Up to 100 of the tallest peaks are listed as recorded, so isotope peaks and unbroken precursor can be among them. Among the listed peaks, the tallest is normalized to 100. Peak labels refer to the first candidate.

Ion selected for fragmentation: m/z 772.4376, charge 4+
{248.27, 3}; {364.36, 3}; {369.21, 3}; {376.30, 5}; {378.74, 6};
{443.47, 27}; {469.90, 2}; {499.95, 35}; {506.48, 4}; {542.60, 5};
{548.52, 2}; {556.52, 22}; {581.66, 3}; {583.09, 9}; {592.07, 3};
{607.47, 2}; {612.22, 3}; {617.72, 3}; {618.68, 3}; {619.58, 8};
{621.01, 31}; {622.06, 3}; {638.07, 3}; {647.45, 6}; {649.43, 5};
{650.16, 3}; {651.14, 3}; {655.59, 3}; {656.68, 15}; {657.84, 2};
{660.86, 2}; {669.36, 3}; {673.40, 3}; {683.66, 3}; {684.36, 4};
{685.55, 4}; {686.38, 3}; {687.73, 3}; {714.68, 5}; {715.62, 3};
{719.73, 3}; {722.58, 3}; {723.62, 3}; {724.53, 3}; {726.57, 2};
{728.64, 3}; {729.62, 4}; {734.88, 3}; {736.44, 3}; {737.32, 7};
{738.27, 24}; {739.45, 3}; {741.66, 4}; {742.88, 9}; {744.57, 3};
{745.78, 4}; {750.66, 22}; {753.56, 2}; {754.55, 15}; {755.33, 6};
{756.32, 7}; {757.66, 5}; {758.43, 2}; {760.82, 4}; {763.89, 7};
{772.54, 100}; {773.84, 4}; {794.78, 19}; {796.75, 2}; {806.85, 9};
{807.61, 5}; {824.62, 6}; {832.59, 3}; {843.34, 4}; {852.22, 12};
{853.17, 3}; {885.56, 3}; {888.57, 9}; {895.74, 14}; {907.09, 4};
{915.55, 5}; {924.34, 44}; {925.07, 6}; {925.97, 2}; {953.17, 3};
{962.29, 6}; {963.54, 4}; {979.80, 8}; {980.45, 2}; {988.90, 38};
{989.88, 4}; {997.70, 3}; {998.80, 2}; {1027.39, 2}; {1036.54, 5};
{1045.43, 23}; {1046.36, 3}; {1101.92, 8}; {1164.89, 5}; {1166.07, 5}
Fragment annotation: y3 at 369.21, b4++ at 378.74, b5++ at 443.47, b6++ at 499.95, b2 at 506.48, b7++ at 556.52, y8++ at 583.09, b3 at 619.58, b8++ at 621.01, b9++ at 649.43, y9++ at 656.68, y4 at 726.57, y10++ or b4-H2O at 738.27, b11-H2O++ at 741.66, b11++ at 750.66, b4 at 756.32, y11++ at 794.78, b12++ at 806.85, y12++ at 852.22, b5 at 885.56, b13++ at 888.57, y13++ at 895.74, b19+++ at 907.09, y14++ at 924.34, b14++ at 962.29, y15++ at 988.90, y16++ at 1045.43, y17++ at 1101.92, y8 at 1164.89
Best candidate: (+229.16)-LYLHELLEGSDIYFPEIVK(+229.16)PPR (confidence 99%)
Modified residues: a TMT 6/10/11-plex tag on the N-terminus and a TMT 6/10/11-plex tag on K19 | Matched intensity: 53% | Bonds covered: 15 of 21 | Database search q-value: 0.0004 | Observed mass: 3085.721 Da | Order not shown by the fragments: L1-Y2, P15-V18, P20-R22

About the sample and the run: Origin (species): Mus musculus. The enzyme used for digestion was trypsin. Fragment ions were generated by CID. Low-resolution MS/MS; allow 0.5 m/z on fragment masses.